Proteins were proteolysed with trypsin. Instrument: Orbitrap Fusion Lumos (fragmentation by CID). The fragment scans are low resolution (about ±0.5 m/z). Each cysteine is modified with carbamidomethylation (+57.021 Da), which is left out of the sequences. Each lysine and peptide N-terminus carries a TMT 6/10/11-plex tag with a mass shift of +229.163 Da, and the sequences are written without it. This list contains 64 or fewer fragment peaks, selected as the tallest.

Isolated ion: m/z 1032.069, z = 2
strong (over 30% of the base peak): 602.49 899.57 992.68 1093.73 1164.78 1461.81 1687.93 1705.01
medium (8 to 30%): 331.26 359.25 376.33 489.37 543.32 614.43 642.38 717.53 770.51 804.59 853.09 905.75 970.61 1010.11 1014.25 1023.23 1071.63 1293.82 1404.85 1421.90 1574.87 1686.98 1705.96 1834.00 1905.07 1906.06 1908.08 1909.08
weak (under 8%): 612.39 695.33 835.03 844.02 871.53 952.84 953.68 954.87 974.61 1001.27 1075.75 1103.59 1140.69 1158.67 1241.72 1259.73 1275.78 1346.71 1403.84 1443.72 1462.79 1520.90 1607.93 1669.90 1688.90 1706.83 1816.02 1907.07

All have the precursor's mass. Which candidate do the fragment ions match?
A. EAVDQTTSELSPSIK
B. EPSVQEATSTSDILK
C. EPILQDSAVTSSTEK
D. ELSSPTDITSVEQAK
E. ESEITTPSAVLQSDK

Candidate B. A count of matched b and y ions gives 8 for A, 28 for B, 7 for C, 6 for D and 5 for E.

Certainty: confident
Fragment assignments: 331.26 a_1+, 359.25 b_1+, 376.33 y_1+, 489.37 y_2+, 543.32 b_3+, 602.49 y_3+, 614.43 a_4+, 642.38 b_4+, 717.53 y_4+, 770.51 b_5+, 804.59 y_5+, 844.02 y_14-H2O++, 853.09 y_14++, 871.53 a_6+, 899.57 b_6+, 905.75 y_6+, 970.61 b_7+, 974.61 y_7-H2O+, 992.68 y_7+, 1023.23 p-H2O++, 1071.63 b_8+, 1075.75 y_8-H2O+, 1093.73 y_8+, 1140.69 b_9-H2O+, 1158.67 b_9+, 1164.78 y_9+, 1241.72 b_10-H2O+, 1259.73 b_10+, 1275.78 y_10-H2O+, 1293.82 y_10+, 1346.71 b_11+, 1403.84 y_11-H2O+, 1404.85 y_11-NH3+, 1421.90 y_11+, 1443.72 b_12-H2O+, 1461.81 b_12+, 1462.79 b_12+ isotope, 1520.90 y_12+, 1574.87 b_13+, 1607.93 y_13+, 1669.90 b_14-H2O+, 1686.98 y_14-H2O+, 1687.93 b_14+, 1688.90 b_14+ isotope, 1705.01 y_14+, 1705.96 y_14+ isotope